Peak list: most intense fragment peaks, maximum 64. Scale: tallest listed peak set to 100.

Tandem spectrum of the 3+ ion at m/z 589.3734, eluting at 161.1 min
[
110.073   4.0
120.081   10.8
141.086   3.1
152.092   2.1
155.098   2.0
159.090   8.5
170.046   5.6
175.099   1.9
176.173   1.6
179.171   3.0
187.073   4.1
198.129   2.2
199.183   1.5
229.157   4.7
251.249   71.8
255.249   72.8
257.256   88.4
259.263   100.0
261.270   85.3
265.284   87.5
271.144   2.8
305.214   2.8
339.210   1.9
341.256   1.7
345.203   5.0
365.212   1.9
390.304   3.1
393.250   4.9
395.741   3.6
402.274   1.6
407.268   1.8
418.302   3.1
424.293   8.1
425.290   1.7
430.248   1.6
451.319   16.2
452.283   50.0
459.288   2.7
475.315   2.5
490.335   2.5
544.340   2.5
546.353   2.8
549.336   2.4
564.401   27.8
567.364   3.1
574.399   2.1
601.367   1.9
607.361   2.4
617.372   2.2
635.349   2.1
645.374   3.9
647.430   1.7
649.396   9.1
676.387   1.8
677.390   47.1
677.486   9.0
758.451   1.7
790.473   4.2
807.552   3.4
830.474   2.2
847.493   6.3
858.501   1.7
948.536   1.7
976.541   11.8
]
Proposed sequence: [TMTpro]-FPQIGELILK[TMTpro] 99%
Mods: a TMTpro tag on the N-terminus and a TMTpro tag on K10
Calculated monoisotopic mass: 1765.0999 Da
Error: -0.9 ppm
Intensity explained: 25%
Bonds covered: 9 of 9
Labelled peaks: Imm-F = 120.081 | tag ion = 305.214 | a1 = 424.293 | y1 = 451.319 | b1 = 452.283 | b2 = 549.336 | y2 = 564.401 | a3 = 649.396 | b3 = 677.390 | y3 = 677.486 | b4 = 790.473 | b5-NH3 = 830.474 | b5 = 847.493 | b6 = 976.541

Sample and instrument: Material from Cricetulus griseus was analysed. Recorded for this sample: run type: fraction series; strain: CHO-K1 GS; material: cells; extract: tryptic peptides, high pH reversed-phase fraction; fraction: fraction 4. Protein digestion was performed with trypsin. Run on timsTOF Pro.